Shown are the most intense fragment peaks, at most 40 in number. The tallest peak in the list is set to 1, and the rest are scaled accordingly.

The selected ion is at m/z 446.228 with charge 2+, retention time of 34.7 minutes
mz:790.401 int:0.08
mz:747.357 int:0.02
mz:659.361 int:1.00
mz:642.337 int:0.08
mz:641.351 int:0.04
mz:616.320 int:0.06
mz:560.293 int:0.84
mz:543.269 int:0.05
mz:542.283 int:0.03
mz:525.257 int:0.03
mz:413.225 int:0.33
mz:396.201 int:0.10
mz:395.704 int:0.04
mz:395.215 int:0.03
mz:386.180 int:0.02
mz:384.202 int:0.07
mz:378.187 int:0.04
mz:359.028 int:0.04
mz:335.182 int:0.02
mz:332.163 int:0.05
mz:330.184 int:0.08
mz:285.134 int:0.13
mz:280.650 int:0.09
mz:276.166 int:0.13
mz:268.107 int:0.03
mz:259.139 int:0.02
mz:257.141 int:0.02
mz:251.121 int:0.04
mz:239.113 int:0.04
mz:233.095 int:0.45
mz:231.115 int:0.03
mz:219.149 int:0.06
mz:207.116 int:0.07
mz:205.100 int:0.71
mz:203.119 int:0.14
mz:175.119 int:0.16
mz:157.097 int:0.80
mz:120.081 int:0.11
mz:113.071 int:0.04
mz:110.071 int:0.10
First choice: TMVFHTR
Reliability: 99%
Mods: none
Formula: C39H62N12O10S
Matched intensity: 80%
Cleavages seen: 6 of 6
From protein: Beta-1,4-galactosyltransferase 4 (B4GALT4, O60513)
Position in protein: 285-291
Precursor neutral mass: 890.441 Da
Order not fixed by the main ion series: none
Assigned peaks: 110.071 [H immonium]; 120.081 [F immonium]; 175.119 [y1]; 203.119 [internal MV-CO]; 205.100 [a2]; 231.115 [internal MV]; 233.095 [b2]; 239.113 [internal HT]; 257.141 [internal FH-CO]; 259.139 [y2-NH3]; 276.166 [y2]; 280.650 [y4 2+]; 285.134 [internal FH]; 330.184 [y5 2+]; 332.163 [b3]; 384.202 [internal VFH]; 386.180 [internal FHT]; 395.215 [y3-H2O]; 395.704 [y6 2+]; 396.201 [y3-NH3]; 413.225 [y3]; 542.283 [y4-H2O]; 543.269 [y4-NH3]; 560.293 [y4]; 641.351 [y5-H2O]; 642.337 [y5-NH3]; 659.361 [y5]; 790.401 [y6]

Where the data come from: The sample analysed here came from Homo sapiens. Dissociation method: HCD.